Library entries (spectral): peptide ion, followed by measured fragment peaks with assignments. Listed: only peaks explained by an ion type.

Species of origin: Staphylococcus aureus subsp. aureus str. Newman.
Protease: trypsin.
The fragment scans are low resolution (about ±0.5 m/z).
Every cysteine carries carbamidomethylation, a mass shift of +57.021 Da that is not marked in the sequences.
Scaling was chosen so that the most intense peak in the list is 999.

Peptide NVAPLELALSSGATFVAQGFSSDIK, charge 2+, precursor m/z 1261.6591
    (549.54 193) y5+
    (753.47 229) y7+
    (881.53 146) y8+
    (904.62 219) b9-NH3+
    (921.64 199) b9+
    (952.72 999) y9+
    (953.67 327) y9+ iso1
    (1008.86 159) b10+
    (1051.73 512) y10+
    (1052.76 250) y10+ iso1
    (1198.79 298) y11+
    (1299.90 491) y12+
    (1300.85 387) y12+ iso1
    (1306.87 184) b14-H2O+
    (1370.85 399) y13+
    (1371.96 250) y13+ iso1
    (1427.86 459) y14+
    (1515.06 469) y15+
    (1515.97 502) y15+ iso1
    (1571.03 262) b16+
    (1572.00 318) b16+ iso1
    (1601.85 724) y16+
    (1602.97 440) y16+ iso1
    (1642.13 201) b17+
    (1715.09 250) y17+
    (1770.03 147) b18+
    (1771.08 188) b18+ iso1
P(correct): 0.99

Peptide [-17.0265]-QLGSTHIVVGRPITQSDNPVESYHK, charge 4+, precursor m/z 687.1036
    (254.13 56) a3+
    (487.43 62) y8++
    (534.20 70) y4+
    (566.28 52) b11++
    (663.24 363) y5+
    (676.11 121) y18+++
    (720.41 68) b7+
    (721.72 79) b14++
    (762.41 95) y6+
    (776.99 62) b15-H2O++
    (786.18 203) b15++
    (819.51 65) b8+
    (829.65 105) b16++
    (859.48 140) y7+
    (867.41 113) b24+++
    (887.24 393) b17++
    (944.26 999) b18++
P(correct): 0.99

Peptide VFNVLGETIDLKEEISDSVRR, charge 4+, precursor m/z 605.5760
    (219.07 33) a2+
    (247.20 28) b2+
    (361.20 37) b3+
    (416.96 22) y7++
    (460.20 46) b4+
    (554.45 61) y14+++
    (573.18 55) b5+
    (616.46 179) y16+++
    (654.17 699) y17+++
    (666.39 28) y11++
    (687.21 179) y18+++
    (719.48 71) y6+
    (724.10 81) y12++
    (725.20 999) y19+++
    (774.20 237) y20+++
    (780.57 59) y13++
    (830.96 42) y14++
    (924.26 136) y16++
    (980.75 177) y17++
P(correct): 0.99

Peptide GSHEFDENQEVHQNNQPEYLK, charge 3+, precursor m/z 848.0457
    (411.18 70) b4+
    (558.26 57) b5+
    (636.08 190) y10++
    (649.43 160) y5+
    (650.43 83) y5+ iso1
    (685.39 82) y11++
    (769.60 106) b13++
    (800.50 999) y19+++
    (826.71 272) b14++
    (871.22 80) y14++
    (935.72 209) y15++
    (947.80 184) b16++
    (993.35 285) y16++
    (1005.55 96) y8+
    (1060.65 83) b18++
    (1066.86 578) y17++
    (1131.00 146) y18++
    (1133.55 119) y9+
    (1142.34 84) b19++
    (1198.82 105) b20++
    (1270.66 78) y10+
    (1271.78 58) y10+ iso1
    (1272.62 82) b11+
    (1273.72 59) b11+ iso1
P(correct): 0.99